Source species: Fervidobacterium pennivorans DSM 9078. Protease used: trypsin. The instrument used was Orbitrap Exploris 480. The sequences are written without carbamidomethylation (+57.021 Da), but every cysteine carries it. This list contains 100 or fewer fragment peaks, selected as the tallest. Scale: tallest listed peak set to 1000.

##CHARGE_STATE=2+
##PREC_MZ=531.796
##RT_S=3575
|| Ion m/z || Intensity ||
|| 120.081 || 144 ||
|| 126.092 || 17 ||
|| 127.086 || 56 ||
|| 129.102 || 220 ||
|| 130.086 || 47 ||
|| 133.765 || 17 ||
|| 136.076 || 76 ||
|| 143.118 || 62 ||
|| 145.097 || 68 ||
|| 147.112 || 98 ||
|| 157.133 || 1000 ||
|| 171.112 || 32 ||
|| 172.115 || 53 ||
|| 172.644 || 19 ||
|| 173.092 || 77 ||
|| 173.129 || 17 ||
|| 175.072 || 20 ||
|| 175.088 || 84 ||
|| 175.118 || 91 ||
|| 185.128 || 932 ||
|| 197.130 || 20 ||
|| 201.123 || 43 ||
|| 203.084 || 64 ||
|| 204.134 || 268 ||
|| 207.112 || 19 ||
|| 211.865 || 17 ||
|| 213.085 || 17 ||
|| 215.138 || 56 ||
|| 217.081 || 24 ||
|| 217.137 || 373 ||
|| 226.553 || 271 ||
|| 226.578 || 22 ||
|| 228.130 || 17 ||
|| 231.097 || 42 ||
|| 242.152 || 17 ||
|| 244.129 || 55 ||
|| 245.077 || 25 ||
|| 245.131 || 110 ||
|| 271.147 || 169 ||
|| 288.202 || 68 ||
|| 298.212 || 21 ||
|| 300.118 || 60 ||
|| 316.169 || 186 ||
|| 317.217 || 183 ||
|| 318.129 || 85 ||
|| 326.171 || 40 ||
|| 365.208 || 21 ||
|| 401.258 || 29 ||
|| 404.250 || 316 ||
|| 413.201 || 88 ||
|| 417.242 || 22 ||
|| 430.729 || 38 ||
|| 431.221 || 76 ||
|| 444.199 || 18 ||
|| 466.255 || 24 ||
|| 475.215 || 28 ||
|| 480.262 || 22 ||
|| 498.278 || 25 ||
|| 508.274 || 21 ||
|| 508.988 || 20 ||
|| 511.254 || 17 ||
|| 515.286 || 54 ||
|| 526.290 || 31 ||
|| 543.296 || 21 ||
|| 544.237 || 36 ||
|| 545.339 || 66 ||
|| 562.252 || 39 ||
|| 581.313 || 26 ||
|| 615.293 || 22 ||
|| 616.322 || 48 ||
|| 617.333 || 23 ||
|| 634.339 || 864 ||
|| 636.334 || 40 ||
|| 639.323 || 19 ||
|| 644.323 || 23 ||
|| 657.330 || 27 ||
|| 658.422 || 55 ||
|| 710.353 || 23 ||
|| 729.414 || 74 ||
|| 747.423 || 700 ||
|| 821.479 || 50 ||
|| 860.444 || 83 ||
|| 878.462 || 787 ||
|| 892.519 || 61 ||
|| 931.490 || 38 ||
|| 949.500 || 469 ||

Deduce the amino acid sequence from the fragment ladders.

Charge 2+ and m/z 531.796 put the neutral mass of the precursor at 1061.577 Da.

Series: y; read from: C-terminus; start: water plus a proton (19.018):
y1 147.112: +128.094 = K
y2 204.134: +57.022 = G
y3 317.217: +113.083 = L/I
y4 404.250: +87.033 = S
y6 634.339: +230.089 = a gap that fits E + T, or M + V (order open)
y7 747.423: +113.084 = L/I
y8 878.462: +131.039 = M
y9 949.500: +71.038 = A
MH+ exceeds the last y ion by 113.08, corresponding to L/I

b ladder, read from the N-terminal end, beginning with a proton (1.007):
b2 185.128: +184.121 = a gap that fits A + L/I (order open)
b3 316.169: +131.041 = M

These steps get as far as LAML(230.089 Da)SLGK, leaving the gaps open. Mass does not tell L from I, so L stands for either.

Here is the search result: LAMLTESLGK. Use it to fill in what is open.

230.089: TE, 230.090 by calculation
The peptide's calculated mass is 1061.579 Da.

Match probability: 99%
Peak annotations: y(1) at 147.112 | y(2) at 204.134 | y(3) at 317.217 | y(4) at 404.250 | y(6) at 634.339 | y(7) at 747.423 | y(8) at 878.462 | y(9) at 949.500 | b(2) at 185.128 | b(3) at 316.169 | y(1)-H2O at 129.102 | y(1)-NH3 at 130.086 | y(5)-H2O at 515.286 | y(7)-H2O at 729.414 | y(7)-H2O 2+ at 365.208 | y(8)-H2O 2+ at 430.729 | y(8)-NH3 2+ at 431.221 | y(9)-H2O at 931.490 | a(2) at 157.133 | internal-LG-CO at 143.118 | internal-LG at 171.112 | internal-SL-CO at 173.129 | internal-AM-CO at 175.088 | internal-LT-H2O at 197.130 | internal-SL at 201.123 | internal-AM at 203.084 | internal-TE-H2O at 213.085 | internal-LT at 215.138 | internal-ES at 217.081 | internal-ML-CO at 217.137 | internal-TE at 231.097 | internal-ML at 245.131 | internal-TES-H2O at 300.118 | internal-TES at 318.129